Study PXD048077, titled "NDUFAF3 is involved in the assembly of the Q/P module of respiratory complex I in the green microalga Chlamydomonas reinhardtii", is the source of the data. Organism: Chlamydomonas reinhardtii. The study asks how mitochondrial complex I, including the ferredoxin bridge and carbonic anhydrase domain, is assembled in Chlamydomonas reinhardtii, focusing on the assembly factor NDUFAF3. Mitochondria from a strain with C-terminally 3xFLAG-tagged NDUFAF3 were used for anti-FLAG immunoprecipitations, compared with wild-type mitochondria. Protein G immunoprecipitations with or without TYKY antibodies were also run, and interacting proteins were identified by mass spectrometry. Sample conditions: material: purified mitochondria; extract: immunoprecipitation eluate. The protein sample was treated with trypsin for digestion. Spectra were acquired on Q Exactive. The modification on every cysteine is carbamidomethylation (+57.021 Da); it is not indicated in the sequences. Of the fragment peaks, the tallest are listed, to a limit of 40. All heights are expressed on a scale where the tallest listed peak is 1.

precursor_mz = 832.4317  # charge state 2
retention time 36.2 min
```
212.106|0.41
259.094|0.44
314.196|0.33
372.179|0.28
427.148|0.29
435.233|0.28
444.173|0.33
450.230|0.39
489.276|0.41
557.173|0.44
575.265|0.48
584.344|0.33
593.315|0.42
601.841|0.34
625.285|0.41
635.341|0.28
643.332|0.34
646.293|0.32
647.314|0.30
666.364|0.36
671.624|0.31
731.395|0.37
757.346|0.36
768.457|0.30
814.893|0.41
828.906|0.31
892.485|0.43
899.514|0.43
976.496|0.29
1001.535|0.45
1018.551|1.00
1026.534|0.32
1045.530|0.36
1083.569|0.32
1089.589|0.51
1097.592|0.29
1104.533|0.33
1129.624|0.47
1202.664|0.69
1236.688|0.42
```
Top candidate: LASYLDKVQALEEAN [60%]
Measured neutral mass: 1662.849 Da
Fragment matches: 444.173 -> y4-H2O | 575.265 -> y5 | 601.841 -> b11(2+) | 646.293 -> y6 | 666.364 -> b12(2+) | 757.346 -> y7-NH3 | 1001.535 -> y9 | 1018.551 -> b9 | 1089.589 -> b10 | 1202.664 -> b11